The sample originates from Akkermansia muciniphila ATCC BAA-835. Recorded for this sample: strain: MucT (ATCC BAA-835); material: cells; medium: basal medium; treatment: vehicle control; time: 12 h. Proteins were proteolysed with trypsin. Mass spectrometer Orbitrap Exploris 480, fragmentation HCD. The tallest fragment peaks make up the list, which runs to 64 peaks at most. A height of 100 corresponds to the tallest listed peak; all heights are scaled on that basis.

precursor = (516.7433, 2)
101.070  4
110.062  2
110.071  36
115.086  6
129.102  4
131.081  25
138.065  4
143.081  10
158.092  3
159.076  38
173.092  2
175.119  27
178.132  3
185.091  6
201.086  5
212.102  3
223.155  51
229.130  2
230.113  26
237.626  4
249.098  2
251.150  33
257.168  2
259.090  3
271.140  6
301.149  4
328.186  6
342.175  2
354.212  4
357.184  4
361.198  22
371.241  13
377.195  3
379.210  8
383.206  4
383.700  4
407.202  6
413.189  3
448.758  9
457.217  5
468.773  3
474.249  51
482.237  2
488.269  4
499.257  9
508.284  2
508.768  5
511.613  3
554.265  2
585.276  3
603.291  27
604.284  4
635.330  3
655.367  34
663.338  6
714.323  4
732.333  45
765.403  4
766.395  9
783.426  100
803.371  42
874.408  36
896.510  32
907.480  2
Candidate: SAAAEEPAMR (near certain)
Mods: none
Formula: C41H69N13O16S
Explained intensity: 44%
Backbone bonds with an ion: 7 of 9
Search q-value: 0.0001
Protein: Serine acetyltransferase (Amuc_0527, B2UNZ5)
Species: Akkermansia muciniphila
Measured neutral mass: 1031.472 Da
Order taken from the database: S1-A2, A8-M9
Peak labels:
101.070  4 (n/a)
110.062  2 (n/a)
110.071  36 (n/a)
115.086  6 (int AA-CO)
129.102  4 (n/a)
131.081  25 (a2)
138.065  4 (n/a)
143.081  10 (int AA)
158.092  3 (y1-NH3)
159.076  38 (b2)
173.092  2 (int AE-CO)
175.119  27 (y1)
178.132  3 (n/a)
185.091  6 (n/a)
201.086  5 (int AE)
212.102  3 (b3-H2O)
223.155  51 (n/a)
229.130  2 (n/a)
230.113  26 (b3)
237.626  4 (n/a)
249.098  2 (n/a)
251.150  33 (n/a)
257.168  2 (n/a)
259.090  3 (int EE)
271.140  6 (n/a)
301.149  4 (b4)
328.186  6 (n/a)
342.175  2 (n/a)
354.212  4 (n/a)
357.184  4 (n/a)
361.198  22 (n/a)
371.241  13 (n/a)
377.195  3 (y3)
379.210  8 (n/a)
383.206  4 (n/a)
383.700  4 (n/a)
407.202  6 (n/a)
413.189  3 (n/a)
448.758  9 (n/a)
457.217  5 (y4-NH3)
468.773  3 (n/a)
474.249  51 (y4)
482.237  2 (n/a)
488.269  4 (n/a)
499.257  9 (n/a)
508.284  2 (n/a)
508.768  5 (n/a)
511.613  3 (n/a)
554.265  2 (n/a)
585.276  3 (y5-H2O)
603.291  27 (y5)
604.284  4 (n/a)
635.330  3 (n/a)
655.367  34 (n/a)
663.338  6 (n/a)
714.323  4 (y6-H2O)
732.333  45 (y6)
765.403  4 (n/a)
766.395  9 (n/a)
783.426  100 (n/a)
803.371  42 (y7)
874.408  36 (y8)
896.510  32 (n/a)
907.480  2 (n/a)
Looks chimeric with: HIQHFPVR, 2+, precursor 517.29. Ions: 251.150: b2 | 371.241: y3 | 379.210: b3 | 655.367: y5 | 663.338: b5 | 783.426: y6 | 896.510: y7